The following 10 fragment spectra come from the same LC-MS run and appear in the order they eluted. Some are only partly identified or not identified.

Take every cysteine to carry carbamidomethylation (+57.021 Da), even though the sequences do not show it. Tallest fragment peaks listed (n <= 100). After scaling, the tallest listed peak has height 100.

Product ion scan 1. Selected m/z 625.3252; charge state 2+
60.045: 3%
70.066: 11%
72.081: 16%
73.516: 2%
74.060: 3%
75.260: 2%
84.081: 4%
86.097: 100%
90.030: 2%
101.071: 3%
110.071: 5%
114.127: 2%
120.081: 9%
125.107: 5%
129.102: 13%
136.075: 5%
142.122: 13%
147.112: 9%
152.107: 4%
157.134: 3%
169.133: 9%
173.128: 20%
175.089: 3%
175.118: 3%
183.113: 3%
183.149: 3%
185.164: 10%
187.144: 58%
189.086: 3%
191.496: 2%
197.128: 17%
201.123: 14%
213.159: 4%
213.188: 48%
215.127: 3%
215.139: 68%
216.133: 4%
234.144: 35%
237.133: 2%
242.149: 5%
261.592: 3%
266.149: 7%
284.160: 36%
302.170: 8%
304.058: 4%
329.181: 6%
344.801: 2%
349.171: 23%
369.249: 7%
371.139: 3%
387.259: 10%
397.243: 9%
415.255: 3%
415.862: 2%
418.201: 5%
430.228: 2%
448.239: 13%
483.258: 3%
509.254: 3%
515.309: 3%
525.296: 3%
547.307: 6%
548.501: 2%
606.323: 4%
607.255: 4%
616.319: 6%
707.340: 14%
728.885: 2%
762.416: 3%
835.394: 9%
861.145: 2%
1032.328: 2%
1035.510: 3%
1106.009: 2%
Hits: unidentified

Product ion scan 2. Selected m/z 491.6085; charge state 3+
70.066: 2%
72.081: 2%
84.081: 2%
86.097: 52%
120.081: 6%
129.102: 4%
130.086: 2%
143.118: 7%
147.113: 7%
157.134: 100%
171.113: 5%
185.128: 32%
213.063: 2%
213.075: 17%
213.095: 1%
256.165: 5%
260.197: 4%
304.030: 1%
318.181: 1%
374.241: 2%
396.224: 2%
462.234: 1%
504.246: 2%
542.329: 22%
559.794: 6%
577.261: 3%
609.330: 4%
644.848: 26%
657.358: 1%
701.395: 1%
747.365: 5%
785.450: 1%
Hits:
1) AIAVFGEKDPANIK (prob. 0.99)
Precursor error: +0.1 ppm
From protein: Glyceraldehyde-3-phosphate dehydrogenase (CNAG_06699, J9VRH1)
Taxon: Cryptococcus neoformans
Peak annotations: 70.066 [Imm-P], 72.081 [Imm-V], 84.081 [Imm-K-NH3], 86.097 [Imm-L/I], 120.081 [Imm-F], 129.102 [y1-H2O], 130.086 [y1-NH3], 143.118 [internal AV-CO], 147.113 [y1], 157.134 [a2], 171.113 [internal AV], 185.128 [b2], 256.165 [b3], 260.197 [y2], 318.181 [internal AVF], 374.241 [y3], 396.224 [internal PANI], 462.234 [internal FGEK], 542.329 [y5], 559.794 [y10++], 609.330 [y11++], 644.848 [y12++], 657.358 [y6], 701.395 [y13++], 785.450 [y7]

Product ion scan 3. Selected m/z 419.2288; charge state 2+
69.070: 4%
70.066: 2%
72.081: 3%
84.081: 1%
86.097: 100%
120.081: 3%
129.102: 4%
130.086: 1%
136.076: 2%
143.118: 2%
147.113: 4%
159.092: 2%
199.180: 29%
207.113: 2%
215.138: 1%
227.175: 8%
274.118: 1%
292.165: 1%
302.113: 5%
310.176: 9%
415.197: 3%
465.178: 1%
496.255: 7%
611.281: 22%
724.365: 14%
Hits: not identified

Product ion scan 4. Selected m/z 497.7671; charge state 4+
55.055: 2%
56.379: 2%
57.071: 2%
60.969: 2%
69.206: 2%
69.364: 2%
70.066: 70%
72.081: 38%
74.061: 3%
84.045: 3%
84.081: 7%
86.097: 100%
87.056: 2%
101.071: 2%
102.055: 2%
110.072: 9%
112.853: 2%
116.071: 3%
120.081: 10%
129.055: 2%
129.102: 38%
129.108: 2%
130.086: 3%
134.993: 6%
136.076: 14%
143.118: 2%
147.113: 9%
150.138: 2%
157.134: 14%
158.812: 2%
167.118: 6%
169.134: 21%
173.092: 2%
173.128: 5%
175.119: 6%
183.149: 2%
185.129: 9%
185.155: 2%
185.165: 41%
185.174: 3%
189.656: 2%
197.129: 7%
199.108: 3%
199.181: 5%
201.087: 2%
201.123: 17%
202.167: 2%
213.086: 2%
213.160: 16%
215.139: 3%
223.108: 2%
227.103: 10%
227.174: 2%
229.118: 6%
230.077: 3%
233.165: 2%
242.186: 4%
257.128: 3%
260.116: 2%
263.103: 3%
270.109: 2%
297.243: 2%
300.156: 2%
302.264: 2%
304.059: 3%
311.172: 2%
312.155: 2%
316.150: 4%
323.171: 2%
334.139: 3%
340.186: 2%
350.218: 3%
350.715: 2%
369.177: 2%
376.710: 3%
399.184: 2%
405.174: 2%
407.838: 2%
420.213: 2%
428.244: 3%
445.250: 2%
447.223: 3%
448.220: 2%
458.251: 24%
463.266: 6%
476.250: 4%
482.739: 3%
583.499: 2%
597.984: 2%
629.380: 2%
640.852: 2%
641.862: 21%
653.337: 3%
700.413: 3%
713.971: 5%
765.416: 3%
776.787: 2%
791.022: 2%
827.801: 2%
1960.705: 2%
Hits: unidentified

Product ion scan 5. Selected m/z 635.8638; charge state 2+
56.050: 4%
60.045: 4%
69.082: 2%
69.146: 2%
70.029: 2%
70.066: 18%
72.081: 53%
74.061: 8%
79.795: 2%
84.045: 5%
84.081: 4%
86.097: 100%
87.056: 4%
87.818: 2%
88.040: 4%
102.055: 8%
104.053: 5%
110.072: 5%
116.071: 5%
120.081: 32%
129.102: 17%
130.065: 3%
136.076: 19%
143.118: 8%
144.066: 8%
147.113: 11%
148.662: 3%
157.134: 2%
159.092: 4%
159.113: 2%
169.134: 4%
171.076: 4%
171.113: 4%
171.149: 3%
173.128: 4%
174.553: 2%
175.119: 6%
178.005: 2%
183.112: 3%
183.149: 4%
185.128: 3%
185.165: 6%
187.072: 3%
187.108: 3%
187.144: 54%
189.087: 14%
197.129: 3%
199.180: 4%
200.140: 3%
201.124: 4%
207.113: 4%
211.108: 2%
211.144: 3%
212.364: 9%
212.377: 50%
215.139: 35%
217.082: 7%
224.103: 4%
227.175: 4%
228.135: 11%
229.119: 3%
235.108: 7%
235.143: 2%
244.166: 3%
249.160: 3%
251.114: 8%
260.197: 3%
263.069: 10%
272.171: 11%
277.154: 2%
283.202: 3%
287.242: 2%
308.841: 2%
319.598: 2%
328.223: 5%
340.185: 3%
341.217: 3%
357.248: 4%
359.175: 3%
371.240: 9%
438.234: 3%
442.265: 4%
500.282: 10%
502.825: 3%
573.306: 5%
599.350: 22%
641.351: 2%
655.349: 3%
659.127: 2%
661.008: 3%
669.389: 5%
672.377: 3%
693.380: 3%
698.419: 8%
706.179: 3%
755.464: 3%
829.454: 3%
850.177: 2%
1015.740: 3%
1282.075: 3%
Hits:
1) TILNMVVEVPR (prob. 0.99)
Precursor error: +1.2 ppm
From protein: Inorganic pyrophosphatase (CNAG_02545, J9VM09)
Taxon: Cryptococcus neoformans
Peak annotations: 70.066 [Imm-P], 72.081 [Imm-V], 74.061 [a1], 84.045 [Imm-E-H2O], 86.097 [Imm-L/I], 87.056 [Imm-N], 102.055 [Imm-E], 104.053 [Imm-M], 175.119 [y1], 187.144 [a2], 197.129 [b2-H2O], 199.180 [internal IL-CO], 200.140 [internal LN-CO], 201.124 [internal VE-CO], 211.108 [internal VE-H2O], 215.139 [b2], 227.175 [internal IL], 228.135 [internal LN], 229.119 [internal VE], 272.171 [y2], 328.223 [b3], 341.217 [internal ILN], 359.175 [internal LNM], 371.240 [y3], 442.265 [b4], 500.282 [y4], 573.306 [b5], 599.350 [y5], 655.349 [b6-NH3], 672.377 [b6], 698.419 [y6], 829.454 [y7]

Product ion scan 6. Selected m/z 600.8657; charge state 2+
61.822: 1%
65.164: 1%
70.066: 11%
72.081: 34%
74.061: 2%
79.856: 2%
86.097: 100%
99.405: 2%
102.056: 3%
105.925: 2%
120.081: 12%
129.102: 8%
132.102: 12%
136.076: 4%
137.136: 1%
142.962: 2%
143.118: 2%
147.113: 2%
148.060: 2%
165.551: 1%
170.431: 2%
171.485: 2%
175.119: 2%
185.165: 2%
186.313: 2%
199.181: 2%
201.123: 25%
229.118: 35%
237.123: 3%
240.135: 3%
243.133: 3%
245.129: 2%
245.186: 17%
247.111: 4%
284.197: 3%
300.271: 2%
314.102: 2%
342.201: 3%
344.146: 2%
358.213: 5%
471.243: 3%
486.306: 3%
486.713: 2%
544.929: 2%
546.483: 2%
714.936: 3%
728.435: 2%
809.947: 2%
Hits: no peptide assigned

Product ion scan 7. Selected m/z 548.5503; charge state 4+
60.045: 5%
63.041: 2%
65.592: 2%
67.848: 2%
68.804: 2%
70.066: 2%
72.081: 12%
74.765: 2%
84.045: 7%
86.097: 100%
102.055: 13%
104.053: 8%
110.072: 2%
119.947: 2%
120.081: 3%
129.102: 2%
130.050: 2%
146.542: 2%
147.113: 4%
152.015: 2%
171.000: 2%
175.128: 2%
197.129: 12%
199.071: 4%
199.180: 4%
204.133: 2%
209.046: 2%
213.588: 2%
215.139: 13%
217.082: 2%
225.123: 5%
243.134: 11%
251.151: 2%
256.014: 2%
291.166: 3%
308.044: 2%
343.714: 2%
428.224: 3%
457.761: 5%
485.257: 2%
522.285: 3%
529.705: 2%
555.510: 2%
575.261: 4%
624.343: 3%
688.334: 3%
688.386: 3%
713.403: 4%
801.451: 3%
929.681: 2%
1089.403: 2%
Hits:
1) ELLVHNLSELELLLM[Oxidation]HSGK (prob. 0.99)
Precursor error: +0.1 ppm
From protein: Large subunit ribosomal protein L32e (CNAG_06222, J9W2U5)
Taxon: Cryptococcus neoformans
Peak annotations: 60.045 [Imm-S], 72.081 [Imm-V], 84.045 [Imm-E-H2O], 86.097 [Imm-L/I], 102.055 [a1], 104.053 [Imm-M], 110.072 [Imm-H], 129.102 [y1-H2O], 147.113 [y1], 199.071 [internal SE-H2O], 204.133 [y2], 215.139 [a2], 217.082 [internal SE], 225.123 [b2-H2O], 243.134 [b2], 291.166 [y3], 428.224 [y4], 457.761 [y8++], 485.257 [internal ELEL], 522.285 [y9++], 575.261 [y5], 624.343 [y6-CH4SO], 688.334 [y6], 688.386 [b6-H2O], 801.451 [b7-H2O]

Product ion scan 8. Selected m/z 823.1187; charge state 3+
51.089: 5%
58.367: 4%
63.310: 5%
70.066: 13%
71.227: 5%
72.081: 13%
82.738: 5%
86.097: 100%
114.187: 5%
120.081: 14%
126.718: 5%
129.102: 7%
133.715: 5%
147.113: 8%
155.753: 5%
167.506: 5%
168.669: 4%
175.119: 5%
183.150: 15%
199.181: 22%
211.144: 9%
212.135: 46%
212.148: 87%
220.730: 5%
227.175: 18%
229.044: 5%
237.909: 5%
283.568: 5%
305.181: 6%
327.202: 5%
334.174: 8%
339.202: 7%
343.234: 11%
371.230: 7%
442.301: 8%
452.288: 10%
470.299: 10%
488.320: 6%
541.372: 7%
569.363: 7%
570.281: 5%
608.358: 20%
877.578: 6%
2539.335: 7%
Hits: unassigned

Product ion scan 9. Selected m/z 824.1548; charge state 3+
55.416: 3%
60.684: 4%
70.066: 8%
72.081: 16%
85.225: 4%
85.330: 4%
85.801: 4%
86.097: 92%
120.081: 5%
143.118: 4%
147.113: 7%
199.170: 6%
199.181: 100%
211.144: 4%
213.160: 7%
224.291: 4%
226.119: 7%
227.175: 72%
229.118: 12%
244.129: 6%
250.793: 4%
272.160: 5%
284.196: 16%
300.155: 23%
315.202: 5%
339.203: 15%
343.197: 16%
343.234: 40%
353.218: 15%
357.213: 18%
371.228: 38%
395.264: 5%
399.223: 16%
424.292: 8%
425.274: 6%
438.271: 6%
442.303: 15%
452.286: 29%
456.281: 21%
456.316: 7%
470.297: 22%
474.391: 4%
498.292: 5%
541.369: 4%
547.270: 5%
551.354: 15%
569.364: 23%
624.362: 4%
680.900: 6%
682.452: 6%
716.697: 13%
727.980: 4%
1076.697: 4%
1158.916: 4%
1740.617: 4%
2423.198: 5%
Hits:
1) LLGSVVISQGGVLPHIMAELLPVK (prob. 0.90)
Precursor error: +1.3 ppm
From protein: Histone H2A (CNAG_06747, J9VG26)
Taxon: Cryptococcus neoformans
Peak annotations: 70.066 [Imm-P], 72.081 [Imm-V], 86.097 [Imm-L/I], 147.113 [y1], 199.181 [a2], 211.144 [internal LP], 213.160 [internal VI], 226.119 [internal GSV-H2O], 227.175 [b2], 244.129 [internal GSV], 284.196 [b3], 343.197 [internal GSVV], 343.234 [y3], 353.218 [b4-H2O], 357.213 [internal LGSV], 371.228 [b4], 442.303 [a5], 452.286 [b5-H2O], 456.316 [y4], 470.297 [b5], 541.369 [a6], 551.354 [b6-H2O], 569.364 [b6], 624.362 [y11++], 680.900 [y12++], 682.452 [b7]

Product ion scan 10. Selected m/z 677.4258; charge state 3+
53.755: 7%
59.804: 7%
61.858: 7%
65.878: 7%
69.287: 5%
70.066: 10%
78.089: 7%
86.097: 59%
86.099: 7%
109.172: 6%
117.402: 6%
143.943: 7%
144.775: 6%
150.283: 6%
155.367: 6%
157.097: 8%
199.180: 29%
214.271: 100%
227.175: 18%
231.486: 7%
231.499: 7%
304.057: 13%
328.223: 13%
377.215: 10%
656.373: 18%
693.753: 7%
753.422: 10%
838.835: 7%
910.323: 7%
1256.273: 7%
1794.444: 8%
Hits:
1) LITLLLPLLLSSPPSLPSR (prob. 0.60)
Peak annotations: 70.066 [Imm-P], 86.097 [Imm-L/I], 199.180 [a2], 227.175 [b2], 328.223 [b3], 377.215 [y7++], 656.373 [y6], 753.422 [y7]

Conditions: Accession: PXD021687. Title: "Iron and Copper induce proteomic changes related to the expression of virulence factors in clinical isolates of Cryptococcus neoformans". Species sampled: Cryptococcus neoformans VNI. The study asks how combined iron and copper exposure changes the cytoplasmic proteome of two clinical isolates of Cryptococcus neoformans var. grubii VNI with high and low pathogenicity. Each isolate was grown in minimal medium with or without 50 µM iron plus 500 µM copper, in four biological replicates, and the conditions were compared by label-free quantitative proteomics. Cells were broken by bead beating in lysis buffer and the cytoplasmic extract was cleaned on a concentrator gel. Proteins were reduced, alkylated and digested in-gel with trypsin. Label-free nanoLC-MS/MS was run on an EASY-nLC1000 with a Q Exactive HF. Conditions of this sample: strain: clinical isolate 2807 (VNI); material: cytoplasmic protein extract of yeast cells; medium: minimal medium. Digestion enzyme: trypsin. MS instrument: Q Exactive HF.